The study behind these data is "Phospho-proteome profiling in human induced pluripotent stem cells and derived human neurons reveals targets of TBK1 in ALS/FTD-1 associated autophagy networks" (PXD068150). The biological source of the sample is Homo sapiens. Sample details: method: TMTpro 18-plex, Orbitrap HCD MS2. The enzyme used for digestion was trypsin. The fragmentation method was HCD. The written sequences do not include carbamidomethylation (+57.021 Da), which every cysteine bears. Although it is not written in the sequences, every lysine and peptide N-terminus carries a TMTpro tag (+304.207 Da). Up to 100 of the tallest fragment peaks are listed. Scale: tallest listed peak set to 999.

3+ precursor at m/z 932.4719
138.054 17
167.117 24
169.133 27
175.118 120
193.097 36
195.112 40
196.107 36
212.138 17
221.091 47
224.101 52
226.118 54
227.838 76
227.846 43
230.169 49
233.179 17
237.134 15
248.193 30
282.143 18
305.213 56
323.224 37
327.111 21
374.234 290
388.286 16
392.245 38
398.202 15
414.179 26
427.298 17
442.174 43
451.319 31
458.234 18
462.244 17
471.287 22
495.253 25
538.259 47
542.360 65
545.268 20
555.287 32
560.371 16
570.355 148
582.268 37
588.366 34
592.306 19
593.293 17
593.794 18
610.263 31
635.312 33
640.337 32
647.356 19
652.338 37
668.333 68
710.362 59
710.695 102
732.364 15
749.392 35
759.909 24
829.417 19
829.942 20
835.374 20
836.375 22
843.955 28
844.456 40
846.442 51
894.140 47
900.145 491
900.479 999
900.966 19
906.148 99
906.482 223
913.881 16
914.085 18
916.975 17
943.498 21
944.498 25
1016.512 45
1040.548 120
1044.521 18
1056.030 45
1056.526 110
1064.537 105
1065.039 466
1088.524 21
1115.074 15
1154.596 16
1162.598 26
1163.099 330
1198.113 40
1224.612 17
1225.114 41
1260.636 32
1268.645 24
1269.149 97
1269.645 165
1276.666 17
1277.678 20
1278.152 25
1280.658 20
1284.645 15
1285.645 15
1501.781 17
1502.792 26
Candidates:
1) S[+79.9663]PVPPSCPAPQPRPPPPPPPGER: 99%
Bonds covered: 13 of 22 | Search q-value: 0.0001 | Source protein: TANK-binding kinase 1-binding protein 1 (TBKBP1, A7MCY6) | Location: 415-437 | Measured neutral mass: 2794.394 Da | Order not shown by the fragments: P2-V3, P4-C7, P8-A9, P10-Q11, P12-R13, P20-E22
Fragment matches: 175.118 (y1); 305.213 (whole tag); 458.234 (y4); 471.287 (b2-H3PO4); 538.259 (y5-NH3); 555.287 (y5); 570.355 (b3-H3PO4); 635.312 (y6-NH3); 640.337 (a3); 647.356 (y12++); 652.338 (y6); 668.333 (b3); 732.364 (y7-NH3); 749.392 (y7); 759.909 (y14++); 829.417 (y8-NH3); 843.955 (y16++); 844.456 (y16++ isotope); 846.442 (y8); 943.498 (y9); 944.498 (y9 isotope); 1040.548 (y10); 1056.030 (y20-NH3++); 1056.526 (y20-NH3++ isotope); 1064.537 (y20++); 1162.598 (y22++); 1276.666 (b10-H3PO4); 1277.678 (b10-H3PO4 isotope); 1501.781 (b12-H3PO4); 1502.792 (b12-H3PO4 isotope)